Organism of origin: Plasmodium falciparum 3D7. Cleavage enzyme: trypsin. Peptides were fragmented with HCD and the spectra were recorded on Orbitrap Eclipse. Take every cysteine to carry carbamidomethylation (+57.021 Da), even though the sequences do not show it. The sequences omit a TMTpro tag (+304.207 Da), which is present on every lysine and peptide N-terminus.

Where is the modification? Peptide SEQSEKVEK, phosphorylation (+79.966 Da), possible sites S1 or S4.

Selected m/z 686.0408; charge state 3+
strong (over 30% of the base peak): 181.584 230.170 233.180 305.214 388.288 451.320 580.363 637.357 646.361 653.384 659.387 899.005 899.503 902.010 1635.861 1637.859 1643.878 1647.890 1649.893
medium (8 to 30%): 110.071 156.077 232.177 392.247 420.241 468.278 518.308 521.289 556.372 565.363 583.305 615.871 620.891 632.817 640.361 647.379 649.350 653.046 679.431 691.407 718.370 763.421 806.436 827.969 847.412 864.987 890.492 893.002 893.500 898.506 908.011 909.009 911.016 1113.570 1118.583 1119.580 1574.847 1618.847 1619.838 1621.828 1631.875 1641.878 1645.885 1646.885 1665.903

The observation of b1 at 392.247, b2 at 521.289 and b3 at 649.350 is consistent with S4 and inconsistent with S1. Modification site S4, peptide SEQS[+79.9663]EKVEK.

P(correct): 0.99
Labelled peaks:
parent-H3PO4 3+: 653.38
cleaved tag: 305.21
y1: 451.32
y2: 580.36
b2: 521.29
b4-H3PO4: 718.37
y3: 679.43
b1: 392.25
b3: 649.35
b5-H3PO4: 847.41
y5 2+: 620.89
y4 2+: 556.37
b6-H3PO4 2+: 640.36